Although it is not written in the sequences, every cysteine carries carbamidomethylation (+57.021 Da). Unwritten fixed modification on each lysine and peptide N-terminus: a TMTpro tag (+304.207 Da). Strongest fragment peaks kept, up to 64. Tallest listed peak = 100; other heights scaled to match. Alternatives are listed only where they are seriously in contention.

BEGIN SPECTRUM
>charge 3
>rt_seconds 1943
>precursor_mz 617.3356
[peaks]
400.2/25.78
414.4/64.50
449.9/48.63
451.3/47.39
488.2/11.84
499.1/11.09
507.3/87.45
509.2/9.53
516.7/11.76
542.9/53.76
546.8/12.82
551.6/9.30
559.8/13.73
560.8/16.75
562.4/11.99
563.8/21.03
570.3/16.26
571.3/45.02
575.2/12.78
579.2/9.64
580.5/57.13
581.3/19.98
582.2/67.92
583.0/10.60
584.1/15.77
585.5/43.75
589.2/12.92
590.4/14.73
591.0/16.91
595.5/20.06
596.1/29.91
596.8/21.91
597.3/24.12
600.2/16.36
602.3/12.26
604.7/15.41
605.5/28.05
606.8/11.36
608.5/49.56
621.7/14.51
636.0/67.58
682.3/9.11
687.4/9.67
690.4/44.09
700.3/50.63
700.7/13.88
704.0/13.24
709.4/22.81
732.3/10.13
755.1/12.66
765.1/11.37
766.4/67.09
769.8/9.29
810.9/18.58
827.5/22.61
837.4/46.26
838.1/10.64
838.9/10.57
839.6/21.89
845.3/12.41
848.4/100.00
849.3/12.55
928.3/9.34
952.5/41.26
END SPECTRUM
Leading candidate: TVQGHADAGEEK (prob. 99%)
PTMs: only the fixed ones | Calculated mass: 1848.9827 Da | Error: +1.2 ppm | Backbone bonds with an ion: 8 of 11 | Taxon: Mus musculus | Measured neutral mass: 1848.985 Da | Peptide ends: one end was not made by the enzyme | Order taken from the database: T1-G4
Peaks accounted for: b7 2+ at 507.3; b10 2+ at 636.0; y4 at 766.4; b5 2+ at 414.4; y2 at 580.5; b8 2+ at 542.9; b11 2+ at 700.3; b6 2+ at 449.9; y1 at 451.3; y5 at 837.4; b9 2+ at 571.3; b4 at 690.4; y6 at 952.5; y3 at 709.4; b5 at 827.5; y2 isotope at 581.3; y2-H2O or b9-H2O 2+ at 562.4

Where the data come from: Taxonomy: Mus musculus. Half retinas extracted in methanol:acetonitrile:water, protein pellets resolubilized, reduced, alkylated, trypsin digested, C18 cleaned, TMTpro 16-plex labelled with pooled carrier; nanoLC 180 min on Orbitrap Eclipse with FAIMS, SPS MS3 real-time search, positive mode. Experimental condition: material: retina; mixed conditions: nine mouse strains at 4, 12 and 18 months, both sexes, plus pooled carrier channel. Digestion: trypsin. How were the spectra acquired? On Orbitrap Eclipse, using CID. Fragments were measured at unit resolution, so match them within 0.5 m/z.